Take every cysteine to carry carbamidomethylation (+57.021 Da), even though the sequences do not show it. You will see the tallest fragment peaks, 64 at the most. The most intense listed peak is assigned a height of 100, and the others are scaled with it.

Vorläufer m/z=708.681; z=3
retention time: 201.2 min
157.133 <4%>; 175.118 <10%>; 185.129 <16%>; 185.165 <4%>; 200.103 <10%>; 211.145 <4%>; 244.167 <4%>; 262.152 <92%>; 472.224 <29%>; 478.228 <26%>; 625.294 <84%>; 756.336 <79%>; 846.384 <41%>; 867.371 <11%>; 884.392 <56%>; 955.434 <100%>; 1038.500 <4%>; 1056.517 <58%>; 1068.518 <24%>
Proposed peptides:
#1 LAEQTTSDPLIAQMFTDSR	near certain
Molecular formula: C90H146N24O33S
Calculated mass: 2123.0205 Da
Intensity explained: 94%
Bond coverage: 10 of 18
Neutral mass: 2123.021 Da
Order not shown by the fragments: L1-A2, E3-D8, P9-L10, T16-D17
Assigned peaks:
m/z 157.133: a2
m/z 175.118: y1
m/z 185.129: b2
m/z 200.103: int AQ
m/z 211.145: int PL
m/z 262.152: y2
m/z 478.228: y4
m/z 625.294: y5
m/z 756.336: y6
m/z 846.384: b8
m/z 867.371: y7-NH3
m/z 884.392: y7
m/z 955.434: y8
m/z 1038.500: b10-H2O
m/z 1056.517: b10
m/z 1068.518: y9

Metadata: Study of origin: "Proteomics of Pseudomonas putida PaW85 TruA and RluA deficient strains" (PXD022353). Species: Pseudomonas putida KT2440. Recorded for this sample: strain: PaW85 (KT2440 isogenic); material: whole cells; genotype: truA deletion; medium: M9 glucose + casamino acids; time: mid-log phase. Protein digestion was performed with trypsin. The data come from LTQ Orbitrap XL.